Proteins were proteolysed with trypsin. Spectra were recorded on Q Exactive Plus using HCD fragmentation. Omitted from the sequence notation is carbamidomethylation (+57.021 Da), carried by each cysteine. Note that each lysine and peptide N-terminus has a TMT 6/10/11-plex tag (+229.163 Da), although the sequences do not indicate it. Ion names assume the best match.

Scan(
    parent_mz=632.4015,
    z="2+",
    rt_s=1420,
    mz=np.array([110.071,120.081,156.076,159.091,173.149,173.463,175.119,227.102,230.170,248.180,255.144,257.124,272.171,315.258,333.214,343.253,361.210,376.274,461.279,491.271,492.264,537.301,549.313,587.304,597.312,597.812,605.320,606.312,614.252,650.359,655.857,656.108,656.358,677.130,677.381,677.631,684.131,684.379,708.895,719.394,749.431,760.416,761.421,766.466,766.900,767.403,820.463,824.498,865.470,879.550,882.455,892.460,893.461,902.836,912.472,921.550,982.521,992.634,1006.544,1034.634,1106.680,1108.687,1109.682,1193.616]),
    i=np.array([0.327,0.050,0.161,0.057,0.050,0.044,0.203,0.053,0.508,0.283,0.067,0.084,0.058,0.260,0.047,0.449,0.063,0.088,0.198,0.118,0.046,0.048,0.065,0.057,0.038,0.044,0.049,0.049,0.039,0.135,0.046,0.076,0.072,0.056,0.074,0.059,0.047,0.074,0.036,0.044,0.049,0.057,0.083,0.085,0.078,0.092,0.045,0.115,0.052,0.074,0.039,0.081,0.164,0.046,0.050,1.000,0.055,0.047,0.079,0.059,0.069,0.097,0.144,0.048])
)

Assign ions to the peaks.
175.119 → y1
272.171 → y2
824.498 → y8
921.550 → y9
461.279 → y9^2+
343.253 → b1
766.466 → b6
879.550 → b7
992.634 → b8
255.144 → y2-NH3
315.258 → a1
537.301 → internal PPSAAL
230.170 → intact tag

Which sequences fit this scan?
1. LPPSAALIPR [99%]

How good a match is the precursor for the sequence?
Referenced to the computed m/z of 632.4030, the error is -2.3 ppm.

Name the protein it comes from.
RNA 3'-terminal phosphate cyclase domain-containing protein (CTHT_0014820, G0S1U2, Chaetomium thermophilum), residues 89 to 98.